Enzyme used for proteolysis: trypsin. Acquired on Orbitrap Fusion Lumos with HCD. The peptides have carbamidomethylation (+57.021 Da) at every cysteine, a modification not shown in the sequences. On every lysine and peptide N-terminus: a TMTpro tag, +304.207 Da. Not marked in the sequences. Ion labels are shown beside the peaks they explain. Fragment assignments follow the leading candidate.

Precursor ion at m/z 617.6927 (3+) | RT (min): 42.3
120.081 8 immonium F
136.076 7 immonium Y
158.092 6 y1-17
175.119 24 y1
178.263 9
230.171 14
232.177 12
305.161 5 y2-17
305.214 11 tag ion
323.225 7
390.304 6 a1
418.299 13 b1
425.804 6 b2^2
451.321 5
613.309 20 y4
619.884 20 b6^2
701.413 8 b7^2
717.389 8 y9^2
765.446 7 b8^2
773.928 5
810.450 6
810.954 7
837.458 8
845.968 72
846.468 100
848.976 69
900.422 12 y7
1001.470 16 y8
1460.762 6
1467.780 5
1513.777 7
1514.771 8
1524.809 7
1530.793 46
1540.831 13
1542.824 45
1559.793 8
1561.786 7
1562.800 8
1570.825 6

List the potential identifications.
LKTGTEYQFR, confident

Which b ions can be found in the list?
b1, b2, b6, b7 and b8.

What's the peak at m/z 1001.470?
What appears at m/z 1001.470 is y8, namely the last 8 residues (TGTEYQFR), charge 1+.

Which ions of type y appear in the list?
y1, y4, y7, y8 and y9.